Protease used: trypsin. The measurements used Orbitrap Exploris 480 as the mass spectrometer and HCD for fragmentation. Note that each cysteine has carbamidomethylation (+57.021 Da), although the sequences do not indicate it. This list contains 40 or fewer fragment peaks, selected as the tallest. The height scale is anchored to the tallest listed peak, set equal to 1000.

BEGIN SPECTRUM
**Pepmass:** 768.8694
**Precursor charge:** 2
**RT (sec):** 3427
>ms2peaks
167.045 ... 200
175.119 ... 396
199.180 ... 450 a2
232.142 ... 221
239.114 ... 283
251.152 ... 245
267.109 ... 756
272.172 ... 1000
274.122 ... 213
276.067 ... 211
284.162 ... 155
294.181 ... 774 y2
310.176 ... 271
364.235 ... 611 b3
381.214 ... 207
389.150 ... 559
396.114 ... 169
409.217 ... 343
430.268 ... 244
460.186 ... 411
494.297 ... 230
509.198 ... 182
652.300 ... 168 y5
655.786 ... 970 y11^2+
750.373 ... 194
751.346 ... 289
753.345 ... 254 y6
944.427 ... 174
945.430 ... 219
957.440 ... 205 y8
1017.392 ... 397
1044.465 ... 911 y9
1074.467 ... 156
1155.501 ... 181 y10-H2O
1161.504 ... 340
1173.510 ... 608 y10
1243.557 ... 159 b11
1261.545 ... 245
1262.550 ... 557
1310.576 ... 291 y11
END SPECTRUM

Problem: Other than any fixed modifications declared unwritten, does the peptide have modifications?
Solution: No, there is none to report.

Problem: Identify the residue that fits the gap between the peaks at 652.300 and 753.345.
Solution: gap=101.045; residue=threonine (T); residue mass=101.048

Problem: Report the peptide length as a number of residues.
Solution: Number of residues: 13.

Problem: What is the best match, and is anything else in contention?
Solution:
1. IIHESGFTNEDFK, probability 99%

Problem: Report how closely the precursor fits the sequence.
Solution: The expected m/z is 768.8701, making the error -0.9 ppm.

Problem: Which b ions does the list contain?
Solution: b3 and b11.

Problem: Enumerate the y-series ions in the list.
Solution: y2, y5, y6, y8, y9, y10 and y11.